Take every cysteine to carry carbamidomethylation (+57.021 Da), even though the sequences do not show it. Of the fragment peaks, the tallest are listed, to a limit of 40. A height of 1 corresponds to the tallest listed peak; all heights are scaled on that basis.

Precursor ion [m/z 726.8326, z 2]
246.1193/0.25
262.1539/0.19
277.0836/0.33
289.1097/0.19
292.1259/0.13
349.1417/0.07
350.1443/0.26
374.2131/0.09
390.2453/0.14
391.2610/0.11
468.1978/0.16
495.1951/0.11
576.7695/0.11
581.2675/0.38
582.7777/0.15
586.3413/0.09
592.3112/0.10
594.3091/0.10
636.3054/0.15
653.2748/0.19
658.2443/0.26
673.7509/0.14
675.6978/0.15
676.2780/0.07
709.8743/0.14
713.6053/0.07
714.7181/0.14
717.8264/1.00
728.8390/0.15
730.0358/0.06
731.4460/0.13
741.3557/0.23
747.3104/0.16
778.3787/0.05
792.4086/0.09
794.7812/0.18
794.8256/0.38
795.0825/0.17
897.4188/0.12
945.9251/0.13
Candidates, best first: {"QYGYYWSDKSR": "confident, 98%"}
Elemental formula: C67H89N17O20; Calculated monoisotopic mass: 1451.6470 Da; Error: +2.5 ppm; Share of listed intensity explained: 33%; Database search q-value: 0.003; Measured neutral mass: 1451.651 Da; Order not shown by the fragments: Q1-Y2, G3-Y5, S7-D8, S10-R11
Fragment annotation:
717.83  parent-H2O^2
581.27  y9^2
658.24  b5-NH3
262.15  y2
390.25  y3
292.13  b2
495.20  b4-NH3
592.31  y5
778.38  y6

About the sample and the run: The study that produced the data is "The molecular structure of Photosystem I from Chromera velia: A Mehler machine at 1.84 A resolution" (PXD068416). Material from Chromera velia was analysed. Conditions of this sample: extract: in-gel tryptic digest. The digesting enzyme was trypsin. Which instrument? timsTOF SCP.